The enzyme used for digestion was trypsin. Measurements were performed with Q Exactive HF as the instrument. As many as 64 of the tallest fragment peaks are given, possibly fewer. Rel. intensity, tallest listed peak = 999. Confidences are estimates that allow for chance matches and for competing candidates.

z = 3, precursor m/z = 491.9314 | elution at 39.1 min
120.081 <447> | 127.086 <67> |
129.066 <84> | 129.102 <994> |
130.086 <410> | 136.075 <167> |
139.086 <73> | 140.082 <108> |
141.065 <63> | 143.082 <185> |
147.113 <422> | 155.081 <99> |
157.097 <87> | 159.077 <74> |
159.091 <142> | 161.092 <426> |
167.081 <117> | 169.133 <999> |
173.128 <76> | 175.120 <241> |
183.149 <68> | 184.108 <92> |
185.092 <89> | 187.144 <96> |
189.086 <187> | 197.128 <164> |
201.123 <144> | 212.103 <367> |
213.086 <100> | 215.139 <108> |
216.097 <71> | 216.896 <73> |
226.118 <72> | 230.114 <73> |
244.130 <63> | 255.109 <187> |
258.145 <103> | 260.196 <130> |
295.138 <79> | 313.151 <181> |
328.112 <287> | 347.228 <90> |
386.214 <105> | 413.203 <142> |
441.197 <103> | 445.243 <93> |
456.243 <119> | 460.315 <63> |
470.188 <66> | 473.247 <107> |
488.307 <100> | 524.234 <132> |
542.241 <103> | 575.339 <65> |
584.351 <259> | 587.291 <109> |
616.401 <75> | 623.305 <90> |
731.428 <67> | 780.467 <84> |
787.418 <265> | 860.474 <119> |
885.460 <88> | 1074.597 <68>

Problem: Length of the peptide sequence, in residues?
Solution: Peptide length = 13 residues.

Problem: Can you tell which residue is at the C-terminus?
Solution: Lysine, written K.

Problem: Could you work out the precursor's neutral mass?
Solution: 1472.772 Da, found by subtracting 1.00728 from the m/z and multiplying the difference by 3.

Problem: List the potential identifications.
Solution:
1. TSPNTIEDKDILK (99%)

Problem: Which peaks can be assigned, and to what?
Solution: 147.11 y(1); 260.20 y(2); 187.14 y(3)²⁺; 488.31 y(4); 616.40 y(5); 731.43 y(6); 860.47 y(7); 1074.60 y(9); 189.09 b(2); 129.10 y(1)-H2O; 130.09 y(1)-NH3; 161.09 a(2); 258.15 a(3); 295.14 internal PNT-H2O; 313.15 internal PNT

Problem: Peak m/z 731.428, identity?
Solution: The annotation at m/z 731.428 is y(6), which stands for the last 6 residues (DKDILK), charge 1+.

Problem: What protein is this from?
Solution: Uncharacterized protein (IFM46972_08872, A0A8H3PAG9, Aspergillus udagawae), residues 71 to 83 (not unique: other genes encoding it, 2).

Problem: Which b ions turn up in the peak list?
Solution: b2.

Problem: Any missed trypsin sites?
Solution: 1, on the C-terminal side of K9.